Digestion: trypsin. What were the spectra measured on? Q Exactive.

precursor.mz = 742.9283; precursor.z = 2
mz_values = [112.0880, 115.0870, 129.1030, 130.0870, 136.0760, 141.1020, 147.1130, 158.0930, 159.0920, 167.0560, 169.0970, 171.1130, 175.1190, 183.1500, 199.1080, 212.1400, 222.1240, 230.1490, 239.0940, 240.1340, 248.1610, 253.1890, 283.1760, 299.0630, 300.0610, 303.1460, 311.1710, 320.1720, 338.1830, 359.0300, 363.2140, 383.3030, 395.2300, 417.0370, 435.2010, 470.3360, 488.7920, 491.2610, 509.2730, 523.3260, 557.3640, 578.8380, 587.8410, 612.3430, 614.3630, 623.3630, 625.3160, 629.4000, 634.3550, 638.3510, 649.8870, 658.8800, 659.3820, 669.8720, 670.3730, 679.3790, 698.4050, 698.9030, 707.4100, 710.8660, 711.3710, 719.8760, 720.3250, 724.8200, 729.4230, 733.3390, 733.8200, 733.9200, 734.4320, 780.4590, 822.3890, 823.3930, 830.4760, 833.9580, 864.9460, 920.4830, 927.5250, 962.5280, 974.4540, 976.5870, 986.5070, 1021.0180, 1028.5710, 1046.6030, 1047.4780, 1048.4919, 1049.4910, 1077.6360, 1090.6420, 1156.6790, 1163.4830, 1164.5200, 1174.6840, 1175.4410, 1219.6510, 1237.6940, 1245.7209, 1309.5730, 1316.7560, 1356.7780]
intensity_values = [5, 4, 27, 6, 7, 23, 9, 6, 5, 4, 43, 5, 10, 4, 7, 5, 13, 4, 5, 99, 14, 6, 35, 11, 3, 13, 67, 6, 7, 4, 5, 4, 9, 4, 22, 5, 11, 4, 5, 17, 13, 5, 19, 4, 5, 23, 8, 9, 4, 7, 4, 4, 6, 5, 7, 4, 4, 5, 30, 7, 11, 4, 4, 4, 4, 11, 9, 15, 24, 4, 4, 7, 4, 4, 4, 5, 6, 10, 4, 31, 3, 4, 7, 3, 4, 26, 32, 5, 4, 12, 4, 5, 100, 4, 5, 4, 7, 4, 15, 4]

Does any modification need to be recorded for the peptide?
Negative.

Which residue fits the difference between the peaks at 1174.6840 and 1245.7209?
Peak-to-peak difference 71.0369; matches alanine (A), residue mass 71.0371.

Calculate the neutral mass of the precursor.
Subtract 1.00728 from the m/z and multiply the result by 2: 1483.842 Da.

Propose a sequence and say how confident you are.
* APAAPTPLKDKFTK (99%)

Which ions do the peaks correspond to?
129.10 -> y1-H2O+ | 130.09 -> y1-NH3+ | 141.10 -> a2+ | 147.11 -> y1+ | 169.10 -> b2+ | 171.11 -> internal-PT-CO | 199.11 -> internal-PT | 212.14 -> a3+ | 222.12 -> b3-H2O+ | 230.15 -> y2-H2O+ | 240.13 -> b3+ | 248.16 -> y2+ | 283.18 -> a4+ | 311.17 -> b4+ | 395.23 -> y3+ | 488.79 -> y8++ | 491.26 -> b6-H2O+ | 509.27 -> b6+ | 523.33 -> y4+ | 578.84 -> y10-H2O++ | 587.84 -> y10++ | 614.36 -> y11-H2O++ | 623.36 -> y11++ | 638.35 -> y5+ | 658.88 -> y12++ | 659.38 -> y12++ M+1 | 669.87 -> b13++ | 670.37 -> b13++ M+1 | 698.41 -> y13-H2O++ | 698.90 -> y13-NH3++ | 707.41 -> y13++ | 733.92 -> precursor-H2O++ | 830.48 -> b9-NH3+ | 962.53 -> b10+ | 976.59 -> y8+ | 1077.64 -> y9+ | 1156.68 -> y10-H2O+ | 1174.68 -> y10+ | 1237.69 -> b12+ | 1245.72 -> y11+ | 1316.76 -> y12+